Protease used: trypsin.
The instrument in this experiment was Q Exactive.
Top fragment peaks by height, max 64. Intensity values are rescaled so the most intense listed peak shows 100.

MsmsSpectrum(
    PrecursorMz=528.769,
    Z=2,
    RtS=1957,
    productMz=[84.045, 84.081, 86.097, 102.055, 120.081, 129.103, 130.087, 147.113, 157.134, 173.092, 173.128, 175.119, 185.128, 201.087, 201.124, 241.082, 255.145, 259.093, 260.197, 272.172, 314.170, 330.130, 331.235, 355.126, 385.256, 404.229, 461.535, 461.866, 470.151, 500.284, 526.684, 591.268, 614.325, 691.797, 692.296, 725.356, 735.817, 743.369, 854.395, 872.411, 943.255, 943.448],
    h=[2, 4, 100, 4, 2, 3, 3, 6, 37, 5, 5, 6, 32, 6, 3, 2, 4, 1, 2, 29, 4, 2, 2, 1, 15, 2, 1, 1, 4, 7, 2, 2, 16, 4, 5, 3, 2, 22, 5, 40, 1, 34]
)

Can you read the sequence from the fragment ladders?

Neutral mass 1055.523 Da (precursor m/z 528.769, 2+).

y ladder (C-terminus first), start = water + proton (19.018):
y1 175.119: +156.101 = R
y2 272.172: +97.053 = P
y3 385.256: +113.084 = L/I
y4 500.284: +115.028 = D
y5 614.325: +114.041 = N
y6 743.369: +129.044 = E
y7 872.411: +129.042 = E
y8 943.448: +71.037 = A
MH+ - last y ion: 113.08 = L/I

b series, N-terminal end first, starting from the mass of a proton (1.007):
b2 185.128: +184.121 = a gap consistent with A + L/I
b3 314.170: +129.042 = E

For the matched peptide, IAEENDIPR, the calculated mass is 1055.525 Da. Note that the steps do not separate L from I.

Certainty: near certain
Labelled peaks: 86.097 -> immonium L/I | 872.411 -> y7 | 157.134 -> a2 | 943.448 -> y8 | 185.128 -> b2 | 272.172 -> y2 | 743.369 -> y6 | 614.325 -> y5 | 385.256 -> y3 | 500.284 -> y4 | 201.087 -> AE internal | 175.119 -> y1 | 854.395 -> y7-H2O | 173.092 -> AE-CO internal | 314.170 -> b3 | 255.145 -> y2-NH3 | 102.055 -> immonium E | 725.356 -> y6-H2O | 84.045 -> immonium E-H2O | 241.082 -> EE-H2O internal | 330.130 -> AEE internal | 259.093 -> EE internal